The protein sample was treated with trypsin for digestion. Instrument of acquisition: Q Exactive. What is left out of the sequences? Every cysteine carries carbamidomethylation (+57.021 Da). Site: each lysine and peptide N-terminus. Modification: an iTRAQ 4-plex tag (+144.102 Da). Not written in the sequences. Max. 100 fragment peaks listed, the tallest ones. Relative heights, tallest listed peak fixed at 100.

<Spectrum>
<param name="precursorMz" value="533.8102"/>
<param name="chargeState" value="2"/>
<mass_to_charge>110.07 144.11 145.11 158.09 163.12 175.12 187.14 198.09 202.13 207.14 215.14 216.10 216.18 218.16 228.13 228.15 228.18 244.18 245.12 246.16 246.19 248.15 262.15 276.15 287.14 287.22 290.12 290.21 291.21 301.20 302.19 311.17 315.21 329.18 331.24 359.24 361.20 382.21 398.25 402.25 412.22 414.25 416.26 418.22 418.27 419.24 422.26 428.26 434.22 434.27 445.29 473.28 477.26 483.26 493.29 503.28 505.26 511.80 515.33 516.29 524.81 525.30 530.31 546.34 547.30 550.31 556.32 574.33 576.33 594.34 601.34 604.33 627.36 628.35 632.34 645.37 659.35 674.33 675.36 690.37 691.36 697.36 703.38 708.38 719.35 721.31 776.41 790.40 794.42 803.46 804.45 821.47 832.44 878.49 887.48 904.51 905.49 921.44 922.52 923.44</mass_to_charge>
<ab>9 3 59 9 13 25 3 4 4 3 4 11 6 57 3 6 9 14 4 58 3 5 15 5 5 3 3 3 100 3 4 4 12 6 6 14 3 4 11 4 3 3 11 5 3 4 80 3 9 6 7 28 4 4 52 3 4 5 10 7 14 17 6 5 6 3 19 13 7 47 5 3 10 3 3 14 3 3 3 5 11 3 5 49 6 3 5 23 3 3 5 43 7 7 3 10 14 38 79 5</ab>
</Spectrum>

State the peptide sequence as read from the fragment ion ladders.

The neutral mass is 1065.606 Da for the 2+ precursor at m/z 533.8102.

The y ladder begins at 19.018 (water plus a proton) and is read from the C-terminus:
y1 291.21: +272.19 = K(+144.10)
y2 422.26: +131.05 = M
y3 493.29: +71.03 = A
y4 594.34: +101.05 = T
y5 708.38: +114.04 = N
y6 821.47: +113.09 = L/I
Taking the last y ion from MH+ leaves 245.14 = T with the terminal +144.10

b ladder (N-terminus first), start = proton (1.007):
b1 246.16: +245.15 = T with the terminal +144.10
b2 359.24: +113.08 = L/I
b3 473.28: +114.04 = N
b4 574.33: +101.05 = T
b5 645.37: +71.04 = A
b6 776.41: +131.04 = M
Interval from the last b ion to the full peptide (MH+ less H2O): 272.19 = K(+144.10)

matched_peptide = TLNTAMK; calculated_mass = 1065.610 Da. The steps do not tell L from I, so the letters chosen there are not shown by the ladders.

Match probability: 99%
Identified fragments:
145.11 intact tag
198.09 NT-H2O internal
216.10 NT internal
218.16 a1
228.13 LN internal
246.16 b1
287.14 NTA internal
291.21 y1
311.17 LNT-H2O internal
329.18 LNT internal
331.24 a2
359.24 b2
422.26 y2
445.29 a3
473.28 b3
493.29 y3
524.81 prec-H2O++
525.30 prec-NH3++
546.34 a4
556.32 b4-H2O
574.33 b4
576.33 y4-H2O
594.34 y4
627.36 b5-H2O
645.37 b5
690.37 y5-H2O
691.36 y5-NH3
708.38 y5
776.41 b6
803.46 y6-H2O
821.47 y6